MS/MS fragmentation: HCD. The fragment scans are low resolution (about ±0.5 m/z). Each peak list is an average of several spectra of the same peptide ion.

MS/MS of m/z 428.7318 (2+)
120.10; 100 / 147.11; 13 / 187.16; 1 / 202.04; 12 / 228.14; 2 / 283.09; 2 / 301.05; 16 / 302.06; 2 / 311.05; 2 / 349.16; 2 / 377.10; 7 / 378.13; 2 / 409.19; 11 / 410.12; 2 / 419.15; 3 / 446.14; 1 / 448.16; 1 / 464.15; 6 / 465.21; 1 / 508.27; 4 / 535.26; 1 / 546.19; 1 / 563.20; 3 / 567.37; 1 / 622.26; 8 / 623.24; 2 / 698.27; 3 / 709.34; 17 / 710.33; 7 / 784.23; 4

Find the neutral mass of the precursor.
M = (m/z − 1.00728) × 2 = 855.449 Da.

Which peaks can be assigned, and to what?
y_6 (709.34), y_1 (147.11), y_3 (409.19), y_5 (622.26), b_6 (710.33), y_4 (508.27), y_3 iso1 (410.12), y_5 iso1 (623.24), b_3 (349.16), y_2-H2O (228.14), b_4 (448.16)

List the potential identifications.
FSNVYVK
Estimated probability: 99%
Next best: n/a

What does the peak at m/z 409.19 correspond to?
The signal at m/z 409.19 corresponds to y_3, namely the last 3 residues (YVK), charge 1+.

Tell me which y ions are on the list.
y1, y3, y4, y5 and y6.

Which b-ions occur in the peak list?
b3, b4 and b6.